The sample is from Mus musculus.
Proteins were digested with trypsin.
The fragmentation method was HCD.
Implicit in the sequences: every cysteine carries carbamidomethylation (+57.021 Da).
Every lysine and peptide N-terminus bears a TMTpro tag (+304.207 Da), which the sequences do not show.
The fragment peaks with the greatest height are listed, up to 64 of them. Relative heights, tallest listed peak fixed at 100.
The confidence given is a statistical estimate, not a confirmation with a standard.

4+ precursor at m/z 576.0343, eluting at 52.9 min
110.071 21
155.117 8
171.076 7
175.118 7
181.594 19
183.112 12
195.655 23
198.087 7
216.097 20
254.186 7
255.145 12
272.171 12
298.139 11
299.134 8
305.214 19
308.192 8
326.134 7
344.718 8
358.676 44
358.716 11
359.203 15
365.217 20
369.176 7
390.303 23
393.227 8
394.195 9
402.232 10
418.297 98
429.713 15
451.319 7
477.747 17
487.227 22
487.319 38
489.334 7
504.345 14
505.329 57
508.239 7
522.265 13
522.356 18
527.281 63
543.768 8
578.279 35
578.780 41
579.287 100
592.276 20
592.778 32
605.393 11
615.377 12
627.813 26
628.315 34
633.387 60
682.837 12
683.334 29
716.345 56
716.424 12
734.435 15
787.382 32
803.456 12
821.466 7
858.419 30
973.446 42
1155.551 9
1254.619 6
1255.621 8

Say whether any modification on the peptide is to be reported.
The answer is yes: phosphorylation on S8.

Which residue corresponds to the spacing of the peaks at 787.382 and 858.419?
Observed difference: 71.037. Matching residue: alanine (A). Residue mass: 71.037.

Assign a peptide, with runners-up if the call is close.
ISQTSQVS(+79.97)IDAAHGYSPR - 99%

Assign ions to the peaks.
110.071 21 Imm-H
155.117 8 unknown
171.076 7 unknown
175.118 7 y1
181.594 19 unknown
183.112 12 unknown
195.655 23 unknown
198.087 7 int(SQ-H2O)
216.097 20 int(SQ)
254.186 7 unknown
255.145 12 y2-NH3
272.171 12 y2
298.139 11 unknown
299.134 8 unknown
305.214 19 whole tag
308.192 8 unknown
326.134 7 unknown
344.718 8 unknown
358.676 44 y6^2
358.716 11 unknown
359.203 15 y3
365.217 20 unknown
369.176 7 unknown
390.303 23 a1
393.227 8 unknown
394.195 9 y7^2
402.232 10 unknown
418.297 98 b1
429.713 15 y8^2
451.319 7 unknown
477.747 17 unknown
487.227 22 y9^2
487.319 38 b2-H2O
489.334 7 unknown
504.345 14 unknown
505.329 57 b2
508.239 7 unknown
522.265 13 y4
522.356 18 unknown
527.281 63 unknown
543.768 8 y10^2
578.279 35 y11-H3PO4^2
578.780 41 y11-H3PO4^2+i
579.287 100 y5
592.276 20 unknown
592.778 32 unknown
605.393 11 a3
615.377 12 b3-H2O
627.813 26 y12-H3PO4^2
628.315 34 y12-H3PO4^2+i
633.387 60 b3
682.837 12 unknown
683.334 29 unknown
716.345 56 y6
716.424 12 b4-H2O
734.435 15 b4
787.382 32 y7
803.456 12 b5-H2O
821.466 7 b5
858.419 30 y8
973.446 42 y9
1155.551 9 y11-H3PO4
1254.619 6 y12-H3PO4
1255.621 8 y12-H3PO4+i

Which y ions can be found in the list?
y1, y2, y3, y4, y5, y6, y7, y8, y9 and y10.

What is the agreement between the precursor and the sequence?
The m/z should be 576.0353 in theory, so the error is -1.8 ppm.